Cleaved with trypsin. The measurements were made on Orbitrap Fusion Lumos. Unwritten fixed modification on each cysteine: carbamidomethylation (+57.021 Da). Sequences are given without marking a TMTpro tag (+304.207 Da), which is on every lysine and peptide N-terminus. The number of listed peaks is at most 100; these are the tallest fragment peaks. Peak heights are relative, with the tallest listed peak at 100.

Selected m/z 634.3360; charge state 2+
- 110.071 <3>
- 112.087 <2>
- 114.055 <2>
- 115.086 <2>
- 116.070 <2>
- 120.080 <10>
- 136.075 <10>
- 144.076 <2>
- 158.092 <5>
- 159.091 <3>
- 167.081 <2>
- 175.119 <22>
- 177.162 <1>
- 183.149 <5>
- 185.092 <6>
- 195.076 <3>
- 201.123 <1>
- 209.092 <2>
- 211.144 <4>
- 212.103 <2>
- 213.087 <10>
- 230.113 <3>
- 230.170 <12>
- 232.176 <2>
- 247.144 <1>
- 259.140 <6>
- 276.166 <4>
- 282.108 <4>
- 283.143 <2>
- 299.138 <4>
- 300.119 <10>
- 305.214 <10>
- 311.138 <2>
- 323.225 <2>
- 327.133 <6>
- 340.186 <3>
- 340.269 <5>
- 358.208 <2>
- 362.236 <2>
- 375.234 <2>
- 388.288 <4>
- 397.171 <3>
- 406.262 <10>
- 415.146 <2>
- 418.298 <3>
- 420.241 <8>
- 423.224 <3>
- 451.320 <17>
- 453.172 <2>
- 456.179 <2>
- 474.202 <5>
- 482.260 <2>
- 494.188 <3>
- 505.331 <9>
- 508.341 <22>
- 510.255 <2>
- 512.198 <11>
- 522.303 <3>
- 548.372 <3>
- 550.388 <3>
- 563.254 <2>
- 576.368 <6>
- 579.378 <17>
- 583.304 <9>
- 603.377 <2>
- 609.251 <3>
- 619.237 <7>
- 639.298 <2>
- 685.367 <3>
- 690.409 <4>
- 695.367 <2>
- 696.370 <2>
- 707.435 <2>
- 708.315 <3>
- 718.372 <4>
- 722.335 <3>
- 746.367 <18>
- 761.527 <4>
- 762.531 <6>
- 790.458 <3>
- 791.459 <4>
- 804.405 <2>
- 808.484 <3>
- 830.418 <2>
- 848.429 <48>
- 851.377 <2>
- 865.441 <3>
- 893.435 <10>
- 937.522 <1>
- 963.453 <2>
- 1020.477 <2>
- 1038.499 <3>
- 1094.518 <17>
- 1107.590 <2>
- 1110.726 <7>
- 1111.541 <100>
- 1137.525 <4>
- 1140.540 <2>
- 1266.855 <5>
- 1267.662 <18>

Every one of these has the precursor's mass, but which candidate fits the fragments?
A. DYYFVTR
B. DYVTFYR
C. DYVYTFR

A, that is, DYYFVTR. b and y ions matched: 10 for A, 5 for B and 5 for C.

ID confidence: 0.99
Fragment annotation:
* 175.119 = y1 +R
* 276.166 = y2 +T
* 375.234 = y3 +V
* 522.303 = y4 +F
* 685.367 = y5 +Y
* 848.429 = y6 +Y
* 420.241 = b1 +D
* 583.304 = b2 +Y
* 746.367 = b3 +Y
* 893.435 = b4 +F
* 158.092 = y1-NH3
* 259.140 = y2-NH3
* 358.208 = y3-NH3
* 830.418 = y6-H2O
* 718.372 = a3
* 865.441 = a4
* 1267.662 = precursor
* 474.202 = int. YYF
* 112.087 = R-NH3 immonium
* 120.080 = F immonium
* 136.075 = Y immonium
* 305.214 = tag ion